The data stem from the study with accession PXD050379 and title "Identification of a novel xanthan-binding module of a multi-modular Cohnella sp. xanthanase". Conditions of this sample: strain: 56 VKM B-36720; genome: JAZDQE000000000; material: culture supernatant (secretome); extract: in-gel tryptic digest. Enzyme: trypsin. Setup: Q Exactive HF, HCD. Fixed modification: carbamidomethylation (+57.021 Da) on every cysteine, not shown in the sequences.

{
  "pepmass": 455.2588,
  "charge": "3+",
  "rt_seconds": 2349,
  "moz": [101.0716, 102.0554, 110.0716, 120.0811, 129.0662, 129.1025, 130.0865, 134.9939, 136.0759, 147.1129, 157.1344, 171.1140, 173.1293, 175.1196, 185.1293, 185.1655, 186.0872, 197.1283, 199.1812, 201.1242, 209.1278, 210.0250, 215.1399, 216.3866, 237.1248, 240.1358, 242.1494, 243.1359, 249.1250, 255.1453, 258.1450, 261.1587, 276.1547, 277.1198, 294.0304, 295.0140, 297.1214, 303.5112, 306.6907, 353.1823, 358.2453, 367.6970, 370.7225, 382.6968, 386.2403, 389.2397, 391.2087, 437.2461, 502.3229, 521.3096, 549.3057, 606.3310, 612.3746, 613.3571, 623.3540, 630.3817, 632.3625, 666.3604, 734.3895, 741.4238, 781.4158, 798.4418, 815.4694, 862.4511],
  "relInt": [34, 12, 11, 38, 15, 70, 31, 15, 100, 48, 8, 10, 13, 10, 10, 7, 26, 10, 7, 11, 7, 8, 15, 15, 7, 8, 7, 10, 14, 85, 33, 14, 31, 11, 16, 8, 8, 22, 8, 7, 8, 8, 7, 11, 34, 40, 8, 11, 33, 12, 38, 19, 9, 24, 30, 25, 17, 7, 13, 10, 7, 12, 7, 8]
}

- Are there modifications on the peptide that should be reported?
  None to report.

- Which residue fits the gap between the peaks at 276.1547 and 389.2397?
  The peaks are 113.0850 apart, matching leucine or isoleucine (L/I) with residue mass 113.0841.

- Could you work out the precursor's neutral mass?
  1362.755 Da; that is (m/z − 1.00728) times 3.

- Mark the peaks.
  147.1129 → y(1)
276.1547 → y(2)
389.2397 → y(3)
502.3229 → y(4)
630.3817 → y(5)
815.4694 → y(7)
386.2403 → b(4)
549.3057 → b(5)
606.3310 → b(6)
734.3895 → b(7)
367.6970 → b(7)^2
862.4511 → b(8)
129.1025 → y(1)-H2O
130.0865 → y(1)-NH3
258.1450 → y(2)-H2O
612.3746 → y(5)-H2O
613.3571 → y(5)-NH3
306.6907 → y(5)-H2O^2
741.4238 → y(6)-NH3
370.7225 → y(6)-H2O^2
798.4418 → y(7)-NH3
358.2453 → a(4)
521.3096 → a(5)
173.1293 → int. IS-CO
186.0872 → int. GQ
201.1242 → int. IS
215.1399 → int. LE-CO
242.1494 → int. QL
243.1359 → int. LE
101.0716 → imm. Q
102.0554 → imm. E
136.0759 → imm. Y

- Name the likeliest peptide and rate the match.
  1. KISGYGQQLLEK (secure)